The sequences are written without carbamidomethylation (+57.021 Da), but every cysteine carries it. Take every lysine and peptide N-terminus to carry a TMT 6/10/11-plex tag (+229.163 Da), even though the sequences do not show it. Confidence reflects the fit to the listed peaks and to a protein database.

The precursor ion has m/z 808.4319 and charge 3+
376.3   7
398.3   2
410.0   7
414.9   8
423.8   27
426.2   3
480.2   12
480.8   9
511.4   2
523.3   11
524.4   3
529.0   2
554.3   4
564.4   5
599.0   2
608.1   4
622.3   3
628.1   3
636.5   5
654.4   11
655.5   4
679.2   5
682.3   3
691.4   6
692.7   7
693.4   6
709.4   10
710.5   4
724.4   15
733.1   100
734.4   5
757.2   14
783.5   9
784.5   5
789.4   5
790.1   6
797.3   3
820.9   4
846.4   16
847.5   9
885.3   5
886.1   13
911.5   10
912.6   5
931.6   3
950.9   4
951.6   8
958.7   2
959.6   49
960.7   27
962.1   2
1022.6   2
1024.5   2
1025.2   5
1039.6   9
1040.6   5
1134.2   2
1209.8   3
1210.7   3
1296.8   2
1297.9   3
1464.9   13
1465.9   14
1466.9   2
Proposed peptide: AASYSHIPASGIQQEMFK
Match probability: 0.99
PTMs: only the fixed ones | Calculated mass: 2422.2721 Da | Matched intensity: 75% | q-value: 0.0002 | Protein: Gut-specific cysteine proteinase (PAPYR_6315, A0ABQ8UFJ1) | Taxon: Paratrimastix pyriformis
What each peak is: {"733.1": "y11^2", "959.6": "b7", "960.7": "b7 13C", "423.8": "b6^2", "846.4": "b6", "757.2": "b13^2", "1465.9": "y11 13C", "1464.9": "y11", "480.2": "b7^2", "654.4": "y3", "523.3": "y2", "911.5": "y5", "709.4": "b5", "847.5": "b6 13C", "1039.6": "y6", "783.5": "y4", "376.3": "y1", "691.4": "b5-18", "564.4": "b9^2", "1040.6": "y6 13C", "912.6": "y5 13C", "789.4": "y12^2", "784.5": "y4 13C", "710.5": "b5 13C", "608.1": "b10^2", "655.5": "y3 13C", "950.9": "b16^2", "820.9": "b14^2", "622.3": "b4", "1209.8": "y8", "931.6": "a7", "1210.7": "y8 13C", "524.4": "y2 13C", "1022.6": "y6-17", "1296.8": "y9"}

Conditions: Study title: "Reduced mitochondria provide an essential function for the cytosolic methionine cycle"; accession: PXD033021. The sample material stems from Paratrimastix pyriformis. Experimental condition: material: cells; tmt channels: differential centrifugation subcellular fractions (LOPIT). The proteins had been digested by trypsin. Note that the data were acquired on Orbitrap Fusion with CID fragmentation. Expect fragment mass errors of up to 0.5 m/z.